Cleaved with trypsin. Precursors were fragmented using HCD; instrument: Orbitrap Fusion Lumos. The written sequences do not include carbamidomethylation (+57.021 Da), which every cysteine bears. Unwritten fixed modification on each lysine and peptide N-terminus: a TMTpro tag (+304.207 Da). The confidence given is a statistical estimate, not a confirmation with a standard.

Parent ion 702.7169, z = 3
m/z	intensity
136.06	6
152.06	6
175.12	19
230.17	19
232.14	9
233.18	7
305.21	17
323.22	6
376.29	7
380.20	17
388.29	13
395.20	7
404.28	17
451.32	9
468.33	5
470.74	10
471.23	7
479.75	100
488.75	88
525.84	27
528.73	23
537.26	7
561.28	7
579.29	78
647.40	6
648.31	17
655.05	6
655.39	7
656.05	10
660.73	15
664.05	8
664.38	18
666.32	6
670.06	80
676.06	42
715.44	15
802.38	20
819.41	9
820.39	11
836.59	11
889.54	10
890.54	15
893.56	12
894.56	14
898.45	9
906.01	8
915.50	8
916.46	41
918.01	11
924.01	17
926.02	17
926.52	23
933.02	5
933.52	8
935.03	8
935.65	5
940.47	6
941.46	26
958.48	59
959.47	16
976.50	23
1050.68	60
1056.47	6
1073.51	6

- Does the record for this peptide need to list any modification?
  Yes, modified as follows: phosphorylation on S8.

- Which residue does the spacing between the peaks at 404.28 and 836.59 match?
  They sit 432.31 apart, and that matches lysine (K) with a TMTpro tag (residue mass 432.30).

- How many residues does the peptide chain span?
  13 residues long.

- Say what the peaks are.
  175.12 -> y1, 232.14 -> y2, 395.20 -> y3, 579.29 -> y5, 1056.47 -> y9, 528.73 -> y9++, 404.28 -> b1, 836.59 -> b2, 935.65 -> b3, 468.33 -> b3++, 1050.68 -> b4, 525.84 -> b4++, 561.28 -> y5-H2O, 648.31 -> y6-H3PO4, 958.48 -> y9-H3PO4, 479.75 -> y9-H3PO4++, 1073.51 -> y10-H3PO4, 537.26 -> y10-H3PO4++, 715.44 -> b8-H3PO4++, 376.29 -> a1, 670.06 -> parent-H3PO4+++, 647.40 -> KVD internal, 305.21 -> whole tag

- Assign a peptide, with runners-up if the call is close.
  1. VKVDGPRS[Phospho]PSYGR (high)

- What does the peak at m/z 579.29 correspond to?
  The ion observed at m/z 579.29 is y5. It represents the last 5 residues (PSYGR), charge 1+.